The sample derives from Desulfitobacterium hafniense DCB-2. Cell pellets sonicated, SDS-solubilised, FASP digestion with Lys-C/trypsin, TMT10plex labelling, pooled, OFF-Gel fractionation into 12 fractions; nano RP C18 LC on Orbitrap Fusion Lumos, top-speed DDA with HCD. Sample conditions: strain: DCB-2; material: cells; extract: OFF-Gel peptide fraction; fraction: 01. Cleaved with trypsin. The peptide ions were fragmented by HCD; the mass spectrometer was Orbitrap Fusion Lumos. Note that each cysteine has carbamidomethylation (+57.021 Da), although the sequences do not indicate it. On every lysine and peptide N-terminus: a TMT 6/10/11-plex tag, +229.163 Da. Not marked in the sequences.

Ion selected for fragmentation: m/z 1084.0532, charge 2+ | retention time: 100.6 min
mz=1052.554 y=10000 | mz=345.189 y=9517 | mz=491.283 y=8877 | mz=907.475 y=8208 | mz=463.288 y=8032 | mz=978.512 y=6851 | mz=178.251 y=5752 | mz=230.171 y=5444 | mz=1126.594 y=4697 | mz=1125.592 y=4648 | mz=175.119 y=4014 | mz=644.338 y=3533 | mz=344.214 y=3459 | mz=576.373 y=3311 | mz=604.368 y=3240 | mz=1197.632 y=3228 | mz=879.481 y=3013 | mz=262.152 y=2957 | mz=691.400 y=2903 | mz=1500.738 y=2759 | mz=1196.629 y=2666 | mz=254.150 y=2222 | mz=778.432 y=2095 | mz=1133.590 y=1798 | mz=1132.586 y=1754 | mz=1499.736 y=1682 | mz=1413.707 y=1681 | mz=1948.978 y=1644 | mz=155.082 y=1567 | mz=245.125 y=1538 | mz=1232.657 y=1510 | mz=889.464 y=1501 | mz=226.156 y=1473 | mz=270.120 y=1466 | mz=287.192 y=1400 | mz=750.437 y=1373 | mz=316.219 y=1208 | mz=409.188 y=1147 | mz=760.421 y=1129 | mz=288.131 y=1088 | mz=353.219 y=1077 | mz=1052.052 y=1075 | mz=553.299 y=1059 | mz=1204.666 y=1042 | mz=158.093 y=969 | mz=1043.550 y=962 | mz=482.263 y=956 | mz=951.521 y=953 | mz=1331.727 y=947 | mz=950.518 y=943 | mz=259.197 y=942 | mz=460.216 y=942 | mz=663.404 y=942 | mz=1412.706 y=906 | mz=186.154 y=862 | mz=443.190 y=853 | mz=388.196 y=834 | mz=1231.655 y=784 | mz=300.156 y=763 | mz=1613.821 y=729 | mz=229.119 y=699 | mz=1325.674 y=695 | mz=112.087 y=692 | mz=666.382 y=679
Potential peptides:
- GGFISSEAPGVVEALDM[+15.9949]SR	99%
Formula: C90[13C]4H152N23[15N]O32S
Calculated monoisotopic mass: 2166.0830 Da
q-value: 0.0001
Observed mass: 2166.092 Da
Order taken from the database: P9-G10, V12-D16
Fragment matches:
immonium R-NH3 112.087
y1-NH3 158.093
y1 175.119
whole tag 230.171
y2-NH3 245.125
PGV internal 254.150
a1 259.197
y2 262.152
b1 287.192
VEA internal 300.156
a2 316.219
b2 344.214
y3-CH4SO 345.189
PGVV internal 353.219
y3 409.188
y4-CH4SO 460.216
a3 463.288
PGVVE internal 482.263
b3 491.283
PGVVEA internal 553.299
a4 576.373
b4 604.368
y6-CH4SO 644.338
a5 663.404
b5 691.400
a6 750.437
b6-H2O 760.421
b6 778.432
a7 879.481
b7-H2O 889.464
b7 907.475
a8 950.518
a8 isotope 951.521
b8 978.512
precursor-CH4SO++ 1052.052
y11-CH4SO 1125.592
y11-CH4SO isotope 1126.594
b10 1132.586
b10 isotope 1133.590
y12-CH4SO 1196.629
y12-CH4SO isotope 1197.632
b11 1231.655
y13-CH4SO 1325.674
y14-CH4SO 1412.706
y15-CH4SO 1499.736
y15-CH4SO isotope 1500.738